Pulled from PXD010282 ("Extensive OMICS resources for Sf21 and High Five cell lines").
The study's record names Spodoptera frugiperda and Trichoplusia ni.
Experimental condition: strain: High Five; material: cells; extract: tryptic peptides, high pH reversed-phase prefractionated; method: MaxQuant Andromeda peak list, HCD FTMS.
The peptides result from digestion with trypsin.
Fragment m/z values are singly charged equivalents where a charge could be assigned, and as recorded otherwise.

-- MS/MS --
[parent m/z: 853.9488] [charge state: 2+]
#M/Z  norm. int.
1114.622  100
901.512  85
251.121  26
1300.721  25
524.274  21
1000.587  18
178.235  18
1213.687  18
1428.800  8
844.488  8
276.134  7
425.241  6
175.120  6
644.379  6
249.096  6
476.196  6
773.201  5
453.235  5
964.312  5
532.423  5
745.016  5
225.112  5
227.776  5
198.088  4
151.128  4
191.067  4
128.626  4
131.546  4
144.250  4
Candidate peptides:
  MFQSVNVGSLEQVIR (near certain)
Error: +0.5 ppm
Explained intensity: 74%
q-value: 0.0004
Residues the ladder does not order: M1-F2, S9-L10, E11-I14
Ion assignments: 175.120 y(1) | 251.121 a(2) | 276.134 int. FQ | 476.196 b(4)-18 | 644.379 y(5) | 844.488 y(7) | 901.512 y(8) | 1000.587 y(9) | 1114.622 y(10) | 1213.687 y(11) | 1300.721 y(12) | 1428.800 y(13)